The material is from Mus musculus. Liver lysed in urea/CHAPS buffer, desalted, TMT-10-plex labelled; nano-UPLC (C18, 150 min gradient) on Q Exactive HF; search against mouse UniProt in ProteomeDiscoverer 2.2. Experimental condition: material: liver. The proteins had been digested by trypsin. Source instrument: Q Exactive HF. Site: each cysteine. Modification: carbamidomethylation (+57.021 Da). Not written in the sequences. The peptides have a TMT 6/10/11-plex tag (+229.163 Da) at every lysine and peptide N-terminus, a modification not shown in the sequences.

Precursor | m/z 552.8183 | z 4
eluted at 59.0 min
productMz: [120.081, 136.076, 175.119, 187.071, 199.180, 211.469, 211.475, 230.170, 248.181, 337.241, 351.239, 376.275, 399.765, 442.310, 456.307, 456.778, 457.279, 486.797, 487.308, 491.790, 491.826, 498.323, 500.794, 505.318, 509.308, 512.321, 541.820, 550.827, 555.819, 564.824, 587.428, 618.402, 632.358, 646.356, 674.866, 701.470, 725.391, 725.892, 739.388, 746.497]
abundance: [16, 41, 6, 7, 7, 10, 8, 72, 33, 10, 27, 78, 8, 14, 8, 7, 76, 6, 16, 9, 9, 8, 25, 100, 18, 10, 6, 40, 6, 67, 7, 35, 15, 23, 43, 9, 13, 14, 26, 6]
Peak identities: 376.275 -> y1, 505.318 -> y2, 618.402 -> y3, 587.428 -> b1, 701.470 -> b2, 351.239 -> b2^2+, 399.765 -> b3^2+, 457.279 -> b4^2+, 500.794 -> b5^2+, 564.824 -> b6^2+, 646.356 -> b7^2+, 674.866 -> b8^2+, 739.388 -> b9^2+, 487.308 -> y2-H2O, 491.790 -> b5-H2O^2+, 555.819 -> b6-H2O^2+, 187.071 -> GE internal, 136.076 -> Y immonium, 230.170 -> whole tag
Possible peptides: {"KNPDSQYGELIEK": 0.99}
Modified residues: only the fixed ones; Error: +1.6 ppm; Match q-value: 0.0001; From protein: UMP-CMP kinase (Cmpk1, Q9DBP5); Protein positions: 43-55; Precursor neutral mass: 2207.244 Da; Stretches of unproven order: none